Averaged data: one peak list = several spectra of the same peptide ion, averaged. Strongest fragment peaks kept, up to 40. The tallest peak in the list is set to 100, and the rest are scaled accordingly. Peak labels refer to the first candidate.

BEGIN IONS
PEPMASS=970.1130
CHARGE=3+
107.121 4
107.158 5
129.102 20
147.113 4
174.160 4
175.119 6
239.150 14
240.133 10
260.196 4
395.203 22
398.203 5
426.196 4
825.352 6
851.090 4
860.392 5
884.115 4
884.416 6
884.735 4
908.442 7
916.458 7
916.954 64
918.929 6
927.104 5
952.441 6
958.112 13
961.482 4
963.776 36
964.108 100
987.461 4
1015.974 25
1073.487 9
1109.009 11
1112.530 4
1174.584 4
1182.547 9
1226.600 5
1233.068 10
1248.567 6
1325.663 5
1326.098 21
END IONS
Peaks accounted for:
| m/z | ion |
|---|---|
| 175.12 | y1 |
| 395.20 | y3 |
| 825.35 | y6 |
| 918.93 | y15 2+ |
| 987.46 | y16 2+ |
| 1015.97 | y17 2+ |
| 1073.49 | y18 2+ |
| 1109.01 | y19 2+ |
| 1182.55 | y20 2+ |
| 1233.07 | y21 2+ |
| 1326.10 | y23 2+ |
| 927.10 | y24 3+ |
| 240.13 | b2-H2O |
| 426.20 | b4-H2O |
| 1248.57 | b22-H2O 2+ |
| 964.11 | precursor-H2O 3+ |
Best hit: Q[+0.9840]KGETFADGHGQLLNTNRDWEDGYR (prob. 90%)
Formula: C124H182N38O44
Theoretical neutral mass: 2907.3172 Da
Matched intensity: 52%
Source protein: Respiratory nitrate reductase 1 alpha chain (narG, P09152)
Residues: 13-37
Species: Escherichia coli

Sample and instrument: The material is from Escherichia coli. MS2 fragmentation method: HCD.